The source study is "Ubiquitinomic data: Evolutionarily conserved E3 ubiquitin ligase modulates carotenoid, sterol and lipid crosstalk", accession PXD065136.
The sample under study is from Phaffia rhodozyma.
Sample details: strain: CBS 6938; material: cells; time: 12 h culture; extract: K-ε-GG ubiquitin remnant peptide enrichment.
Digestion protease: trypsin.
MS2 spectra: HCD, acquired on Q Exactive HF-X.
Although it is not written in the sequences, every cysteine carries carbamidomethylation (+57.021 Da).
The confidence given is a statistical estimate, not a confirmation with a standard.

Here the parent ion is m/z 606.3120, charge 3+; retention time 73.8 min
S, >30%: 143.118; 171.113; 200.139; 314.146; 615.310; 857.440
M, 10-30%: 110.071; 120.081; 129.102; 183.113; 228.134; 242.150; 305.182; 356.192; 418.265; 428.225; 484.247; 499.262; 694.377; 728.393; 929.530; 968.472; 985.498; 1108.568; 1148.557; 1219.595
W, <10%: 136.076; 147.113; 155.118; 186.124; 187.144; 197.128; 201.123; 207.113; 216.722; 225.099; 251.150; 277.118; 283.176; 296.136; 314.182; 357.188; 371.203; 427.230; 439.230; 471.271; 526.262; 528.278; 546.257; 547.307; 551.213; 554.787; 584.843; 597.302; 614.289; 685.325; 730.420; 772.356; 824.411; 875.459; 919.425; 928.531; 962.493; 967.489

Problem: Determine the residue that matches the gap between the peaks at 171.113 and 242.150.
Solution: Gap 71.037: alanine (A), residue mass 71.037.

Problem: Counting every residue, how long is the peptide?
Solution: A total of 18 residues.

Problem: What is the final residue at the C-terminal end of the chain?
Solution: The residue is alanine (A).

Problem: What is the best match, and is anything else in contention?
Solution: AVAGGK[GG]AGESFLSTLHSA (confidence 99%)

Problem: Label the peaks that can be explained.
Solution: 110.071: Imm-H, 120.081: Imm-F, 143.118: a2, 171.113: b2, 183.113: internal-LS-H2O, 201.123: internal-LS, 225.099: internal-HS, 228.134: internal-VAG, 242.150: b3, 251.150: internal-LH, 296.136: y3-H2O, 314.146: y3, 314.182: internal-K[GG]A, 356.192: b5, 357.188: internal-GGK[GG], 371.203: internal-GK[GG]A, 427.230: y4, 428.225: internal-AGGK[GG], 439.230: internal-STLH, 528.278: y5, 597.302: y6-H2O, 615.310: y6, 728.393: y7, 875.459: y8, 962.493: y9, 1148.557: y11, 1219.595: y12

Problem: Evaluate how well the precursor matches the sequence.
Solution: The expected m/z is 606.3111, making the error +1.5 ppm.

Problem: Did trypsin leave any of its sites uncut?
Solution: It has none.